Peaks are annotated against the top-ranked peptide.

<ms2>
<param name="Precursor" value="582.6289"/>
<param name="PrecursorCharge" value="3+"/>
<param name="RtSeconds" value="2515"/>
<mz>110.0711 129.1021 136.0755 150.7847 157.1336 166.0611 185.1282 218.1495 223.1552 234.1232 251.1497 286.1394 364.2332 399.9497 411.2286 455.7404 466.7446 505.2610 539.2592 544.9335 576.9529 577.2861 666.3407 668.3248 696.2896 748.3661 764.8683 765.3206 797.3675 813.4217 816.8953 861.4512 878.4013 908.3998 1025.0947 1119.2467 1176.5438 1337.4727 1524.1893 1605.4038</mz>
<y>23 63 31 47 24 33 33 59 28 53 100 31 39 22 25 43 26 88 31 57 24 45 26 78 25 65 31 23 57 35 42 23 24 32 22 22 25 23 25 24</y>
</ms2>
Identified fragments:
110.0711: immonium H
129.1021: y1-H2O
136.0755: immonium Y
218.1495: y2
223.1552: a2
251.1497: b2
364.2332: b3
411.2286: b7 2+
466.7446: b8-NH3 2+
505.2610: y5
544.9335: y14 3+
576.9529: prec-NH3 3+
577.2861: prec-NH3 3+ 13C
668.3248: y6
748.3661: y13 2+
764.8683: b13 2+
797.3675: y7
816.8953: y14 2+
908.3998: y8-NH3
Interpretation: IHLKEEAQEYGTEAK - very high
Mods: none
Chemical formula: C76H120N20O27
Calculated mass: 1744.8632 Da
Bonds covered: 8 of 14
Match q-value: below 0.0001
Protein: Heat shock protein 90B (HSP90B, A0A220IUF1)
Position in protein: 243-257
Protein's organism: Chlamydomonas reinhardtii

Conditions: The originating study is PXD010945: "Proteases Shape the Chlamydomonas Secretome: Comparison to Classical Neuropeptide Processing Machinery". Organism(s): Chlamydomonas reinhardtii. The sample: material: soluble secretome of mating gametes; extract: SDS-PAGE gel slice, tryptic digest. Protease: trypsin. The instrument used was Orbitrap Fusion.